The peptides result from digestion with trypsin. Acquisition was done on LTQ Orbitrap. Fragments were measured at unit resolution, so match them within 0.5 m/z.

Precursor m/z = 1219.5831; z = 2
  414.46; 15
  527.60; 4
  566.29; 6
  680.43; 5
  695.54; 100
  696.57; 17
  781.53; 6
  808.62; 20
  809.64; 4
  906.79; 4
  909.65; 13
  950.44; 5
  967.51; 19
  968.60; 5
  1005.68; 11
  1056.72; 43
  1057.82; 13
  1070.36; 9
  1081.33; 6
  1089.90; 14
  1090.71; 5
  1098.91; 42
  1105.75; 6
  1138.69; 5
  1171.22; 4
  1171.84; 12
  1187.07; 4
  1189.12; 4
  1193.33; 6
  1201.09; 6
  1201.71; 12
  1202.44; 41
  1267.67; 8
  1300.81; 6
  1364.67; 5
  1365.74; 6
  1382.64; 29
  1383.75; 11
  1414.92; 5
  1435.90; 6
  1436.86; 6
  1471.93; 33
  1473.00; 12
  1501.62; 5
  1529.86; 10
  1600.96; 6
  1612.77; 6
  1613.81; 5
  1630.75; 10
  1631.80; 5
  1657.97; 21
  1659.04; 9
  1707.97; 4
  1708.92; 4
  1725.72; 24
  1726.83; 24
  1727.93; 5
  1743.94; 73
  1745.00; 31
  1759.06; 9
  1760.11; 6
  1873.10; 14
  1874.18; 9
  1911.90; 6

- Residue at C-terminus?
  R = arginine.

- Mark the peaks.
  695.54	y7+
1743.94	b16+
1056.72	y10+
1098.91	y21++
1471.93	y14+
1745.00	b16+ isotope
1382.64	b13+
1657.97	y16+
808.62	y8+
967.51	b9+
696.57	y7+ isotope
414.46	y4+
1089.90	y21-H2O++
1873.10	y18+
1057.82	y10+ isotope
909.65	y9+
1473.00	y14+ isotope
1171.84	y11+
1383.75	b13+ isotope
1529.86	b14+
1630.75	b15+
1759.06	y17+
1070.36	y20++
1659.04	y16+ isotope
1874.18	y18+ isotope
1267.67	b12+
1300.81	y12+
1760.11	y17+ isotope
1612.77	b15-H2O+
781.53	b7+
1911.90	b18+
1600.96	y15+
566.29	b5+
1365.74	b13-NH3+
950.44	b9-NH3+
1364.67	b13-H2O+
1138.69	b11+
680.43	b6+
1414.92	y13+
968.60	b9+ isotope
1631.80	b15+ isotope
527.60	y5+
809.64	y8+ isotope

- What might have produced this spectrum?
  LEGHENTGEGNEDFTLPAIAPAR (0.99)